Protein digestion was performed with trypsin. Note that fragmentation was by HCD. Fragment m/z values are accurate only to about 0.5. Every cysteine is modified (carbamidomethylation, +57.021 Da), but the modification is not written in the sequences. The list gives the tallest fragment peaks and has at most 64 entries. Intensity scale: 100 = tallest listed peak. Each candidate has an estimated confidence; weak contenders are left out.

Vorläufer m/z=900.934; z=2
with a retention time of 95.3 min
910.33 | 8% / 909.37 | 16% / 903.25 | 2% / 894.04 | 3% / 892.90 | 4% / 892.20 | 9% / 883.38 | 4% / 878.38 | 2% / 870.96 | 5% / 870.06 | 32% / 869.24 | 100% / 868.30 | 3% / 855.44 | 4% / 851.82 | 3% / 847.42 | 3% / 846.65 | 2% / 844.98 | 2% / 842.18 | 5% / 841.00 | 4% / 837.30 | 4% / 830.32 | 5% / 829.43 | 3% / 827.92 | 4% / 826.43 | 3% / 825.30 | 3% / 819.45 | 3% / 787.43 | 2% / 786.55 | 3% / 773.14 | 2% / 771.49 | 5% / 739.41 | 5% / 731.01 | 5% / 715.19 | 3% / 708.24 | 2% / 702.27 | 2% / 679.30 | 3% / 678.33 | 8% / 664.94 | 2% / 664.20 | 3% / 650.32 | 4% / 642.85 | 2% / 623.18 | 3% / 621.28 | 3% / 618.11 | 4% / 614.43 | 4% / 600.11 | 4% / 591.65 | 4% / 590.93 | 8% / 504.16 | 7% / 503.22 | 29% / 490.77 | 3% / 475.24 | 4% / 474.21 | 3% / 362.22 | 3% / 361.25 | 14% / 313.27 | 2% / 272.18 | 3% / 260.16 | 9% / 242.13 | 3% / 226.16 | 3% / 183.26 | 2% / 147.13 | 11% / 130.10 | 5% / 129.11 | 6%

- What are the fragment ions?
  {"503.22": "b4", "909.37": "b8", "361.25": "y3", "147.13": "y1", "892.20": "prec-H2O 2+", "260.16": "y2", "678.33": "y6", "590.93": "b11 2+", "910.33": "b8 isotope", "504.16": "b4 isotope", "129.11": "y1-H2O", "475.24": "a4", "621.28": "y5", "362.22": "y3 isotope"}

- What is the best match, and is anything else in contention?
  (+42.01)-SCGRPPPDVDGM(+15.99)ITLK
ID confidence: confident, 99%

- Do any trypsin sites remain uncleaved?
  Zero missed sites.